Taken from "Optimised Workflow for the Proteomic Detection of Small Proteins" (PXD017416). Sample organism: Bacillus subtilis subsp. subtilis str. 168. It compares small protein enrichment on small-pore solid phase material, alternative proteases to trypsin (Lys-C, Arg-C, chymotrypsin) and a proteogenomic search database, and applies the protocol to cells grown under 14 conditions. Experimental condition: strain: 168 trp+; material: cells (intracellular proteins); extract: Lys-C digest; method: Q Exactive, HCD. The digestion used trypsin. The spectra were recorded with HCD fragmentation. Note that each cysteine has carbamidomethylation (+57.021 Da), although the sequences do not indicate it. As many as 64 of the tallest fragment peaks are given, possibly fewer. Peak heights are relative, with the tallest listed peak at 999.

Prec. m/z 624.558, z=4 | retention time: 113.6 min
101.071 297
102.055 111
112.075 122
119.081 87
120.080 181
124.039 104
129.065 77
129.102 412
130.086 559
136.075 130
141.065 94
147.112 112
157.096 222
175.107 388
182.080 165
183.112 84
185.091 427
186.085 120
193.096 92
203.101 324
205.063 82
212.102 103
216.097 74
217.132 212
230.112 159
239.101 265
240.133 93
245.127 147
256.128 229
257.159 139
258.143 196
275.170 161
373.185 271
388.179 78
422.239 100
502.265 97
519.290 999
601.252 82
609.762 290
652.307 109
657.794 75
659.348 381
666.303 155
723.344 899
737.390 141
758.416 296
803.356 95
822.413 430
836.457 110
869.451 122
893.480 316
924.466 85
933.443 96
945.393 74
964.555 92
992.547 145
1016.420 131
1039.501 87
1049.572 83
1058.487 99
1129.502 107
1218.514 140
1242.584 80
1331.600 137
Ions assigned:
519.290	y4
723.344	y6
130.086	y1-17
822.413	y7
185.091	b2-18
129.102	y1-18
175.107	a2
659.348	y6-64
203.101	b2
101.071	imm. Q
758.416	y7-64
609.762	b11^2
373.185	int(PFQ)
256.128	b3-18
157.096	int(VG)
217.132	int(PF-28)
258.143	y2-17
120.080	imm. F
275.170	y2
230.112	int(TQ)
666.303	b12^2
245.127	int(PF)
1218.514	b11
257.159	y2-18
1331.600	b12
186.085	int(AN)
147.112	y1
102.055	imm. E
212.102	int(TQ-18)
422.239	y3
502.265	y4-17
933.443	y8-17
601.252	b11-17^2
205.063	int(GM[Oxidation])
388.179	b4
657.794	b12-17^2
216.097	int(NT)
Putative IDs:
* TTANTDEEARELLTQVGM[Oxidation]PFQK, very likely, 90%
Calculated mass: 2494.2010 Da
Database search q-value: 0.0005
Protein match: Large ribosomal subunit protein uL5 (rplE, P12877)
Protein positions: 158-179
Taxon: Bacillus subtilis
Precursor neutral mass: 2494.203 Da
Cleavage: one end was not made by the enzyme